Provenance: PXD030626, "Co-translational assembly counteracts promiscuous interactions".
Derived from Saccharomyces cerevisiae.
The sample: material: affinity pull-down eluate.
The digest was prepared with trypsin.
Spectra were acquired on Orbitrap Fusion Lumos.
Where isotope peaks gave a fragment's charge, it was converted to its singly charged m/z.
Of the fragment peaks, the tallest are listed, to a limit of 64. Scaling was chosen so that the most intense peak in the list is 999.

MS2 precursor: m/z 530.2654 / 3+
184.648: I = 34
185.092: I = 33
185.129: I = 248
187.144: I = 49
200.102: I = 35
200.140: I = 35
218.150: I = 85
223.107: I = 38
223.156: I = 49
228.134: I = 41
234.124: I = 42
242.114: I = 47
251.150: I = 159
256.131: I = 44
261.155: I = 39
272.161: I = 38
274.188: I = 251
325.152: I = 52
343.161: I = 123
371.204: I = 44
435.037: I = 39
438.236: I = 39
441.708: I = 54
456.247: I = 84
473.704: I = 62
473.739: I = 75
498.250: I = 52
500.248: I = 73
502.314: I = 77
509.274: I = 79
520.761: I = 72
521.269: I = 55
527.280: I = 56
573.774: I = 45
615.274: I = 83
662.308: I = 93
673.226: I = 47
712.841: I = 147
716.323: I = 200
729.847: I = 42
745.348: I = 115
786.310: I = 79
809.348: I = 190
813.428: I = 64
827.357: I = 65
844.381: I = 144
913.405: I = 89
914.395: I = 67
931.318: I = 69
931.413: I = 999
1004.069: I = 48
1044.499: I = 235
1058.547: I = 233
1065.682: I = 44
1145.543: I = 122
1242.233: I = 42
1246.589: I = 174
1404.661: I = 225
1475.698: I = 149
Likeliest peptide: LASATTISQTDESHK
Match confidence: 0.99
Other candidates: nothing close
Mass error: +0.2 ppm
Share of listed intensity explained: 53%
Backbone bonds with an ion: 12 of 14
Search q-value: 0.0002
Organism: Saccharomyces cerevisiae
Stretches of unproven order: S13-K15
Interpreted peaks: b2 (185.13) | y4-17(2+) (242.11) | b3 (272.16) | y3 (371.20) | y4 (500.25) | b6-18 (527.28) | y5 (615.27) | b14-18(2+) (712.84) | y6 (716.32) | y14-17(2+) (729.85) | y7-17 (827.36) | y7 (844.38) | y8-18 (913.41) | y8-17 (914.40) | y8 (931.41) | y9 (1044.50) | y10 (1145.54) | y11 (1246.59) | y13 (1404.66) | y14 (1475.70)